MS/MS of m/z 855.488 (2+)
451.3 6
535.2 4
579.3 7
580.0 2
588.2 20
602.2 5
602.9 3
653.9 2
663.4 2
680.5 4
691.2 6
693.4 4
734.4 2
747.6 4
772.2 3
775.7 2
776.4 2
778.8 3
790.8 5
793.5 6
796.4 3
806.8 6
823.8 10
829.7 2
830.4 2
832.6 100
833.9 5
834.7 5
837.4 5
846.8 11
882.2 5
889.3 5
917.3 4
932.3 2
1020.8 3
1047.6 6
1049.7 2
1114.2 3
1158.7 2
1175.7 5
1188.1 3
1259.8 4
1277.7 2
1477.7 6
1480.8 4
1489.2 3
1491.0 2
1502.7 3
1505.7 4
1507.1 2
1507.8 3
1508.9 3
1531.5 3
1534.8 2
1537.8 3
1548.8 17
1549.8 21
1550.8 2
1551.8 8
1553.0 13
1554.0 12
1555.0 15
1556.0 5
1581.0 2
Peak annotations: y1 at 451.3 | b2 at 535.2 | y3 at 579.3 | y8²⁺ at 588.2 | y4 at 680.5 | b3 at 691.2 | y5 at 793.5 | precursor-H2O²⁺ at 846.8 | b5 at 917.3 | y8-NH3 at 1158.7 | y8 at 1175.7 | b9 at 1259.8
Sequences that fit:
1) [TMTpro]-S[Formyl]DRPELTGAK[TMTpro]	strong, 85%
2) anything else	very weak, 15%
Calculated monoisotopic mass: 1708.9605 Da; Intensity explained: 19%; Bond coverage: 6 of 9; From protein: Electron transfer flavoprotein subunit alpha, mitochondrial (Etfa, Q99LC5); Location: 207-216; Observed mass: 1708.961 Da; Stretches of unproven order: S1-D2, P4-E5, G8-A9

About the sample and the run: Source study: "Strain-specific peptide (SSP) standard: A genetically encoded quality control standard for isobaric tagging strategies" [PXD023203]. The sample derives from Mus musculus. Conditions of this sample: material: liver; mixed channels: liver from 8 mouse strains (129S1/SvImJ, A/J, C57BL/6J, CAST/EiJ, NOD/ShiLtJ, NZO/HlLtJ, PWK/PhJ, WSB/EiJ). The proteins had been digested by trypsin. MS instrument: Orbitrap Eclipse | fragmentation: CID. The fragment scans are low resolution (about ±0.5 m/z).